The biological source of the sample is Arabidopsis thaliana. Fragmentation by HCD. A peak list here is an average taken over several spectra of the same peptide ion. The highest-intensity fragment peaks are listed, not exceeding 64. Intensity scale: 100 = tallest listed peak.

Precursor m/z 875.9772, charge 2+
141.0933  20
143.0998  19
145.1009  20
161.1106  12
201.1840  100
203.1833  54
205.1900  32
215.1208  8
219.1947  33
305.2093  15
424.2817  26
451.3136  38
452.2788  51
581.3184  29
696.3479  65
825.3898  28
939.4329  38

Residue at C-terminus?
Lysine, written K.

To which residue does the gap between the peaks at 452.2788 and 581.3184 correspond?
The step is 129.0396; glutamate (E) has residue mass 129.0426 and matches it.

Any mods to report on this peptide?
Reportable modification: yes; an iTRAQ 8-plex tag on the N-terminus and an iTRAQ 8-plex tag on K9.

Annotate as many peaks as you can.
y1 +K(itraq8) = 451.3136, b1 +(itraq8)-F = 452.2788, b2 +E = 581.3184, b3 +D = 696.3479, b4 +E = 825.3898, b5 +N = 939.4329, a1 = 424.2817, intact tag = 305.2093

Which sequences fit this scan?
  (itraq8)-FEDENFTLK(itraq8) (very high)

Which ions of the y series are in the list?
y1.

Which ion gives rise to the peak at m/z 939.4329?
The ion b5 accounts for m/z 939.4329: the first 5 residues (FEDEN), charge 1+.